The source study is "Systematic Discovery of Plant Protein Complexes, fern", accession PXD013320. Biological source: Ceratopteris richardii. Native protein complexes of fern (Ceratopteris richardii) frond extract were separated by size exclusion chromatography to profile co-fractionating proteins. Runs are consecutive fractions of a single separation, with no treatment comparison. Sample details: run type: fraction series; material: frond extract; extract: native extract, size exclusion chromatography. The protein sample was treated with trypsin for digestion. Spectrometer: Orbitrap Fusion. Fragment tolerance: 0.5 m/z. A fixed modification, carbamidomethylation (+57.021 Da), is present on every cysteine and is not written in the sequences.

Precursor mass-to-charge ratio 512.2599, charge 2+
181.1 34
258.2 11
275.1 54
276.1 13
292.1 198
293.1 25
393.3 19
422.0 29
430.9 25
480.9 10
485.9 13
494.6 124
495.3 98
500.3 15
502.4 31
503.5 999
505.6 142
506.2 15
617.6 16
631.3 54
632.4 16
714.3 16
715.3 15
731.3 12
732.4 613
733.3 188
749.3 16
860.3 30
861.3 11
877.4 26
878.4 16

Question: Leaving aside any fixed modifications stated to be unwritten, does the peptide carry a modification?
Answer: None.

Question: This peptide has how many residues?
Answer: The peptide has 8 residues.

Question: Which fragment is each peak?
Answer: 292.1 b2; 430.9 y7^2; 502.4 y4; 503.5 precursor-H2O^2; 631.3 y5; 632.4 y5 iso1; 731.3 b6-H2O; 732.4 y6; 733.3 y6 iso1; 749.3 b6; 877.4 b7; 878.4 b7 iso1

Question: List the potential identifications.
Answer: YQTENLQK
Confidence: almost certain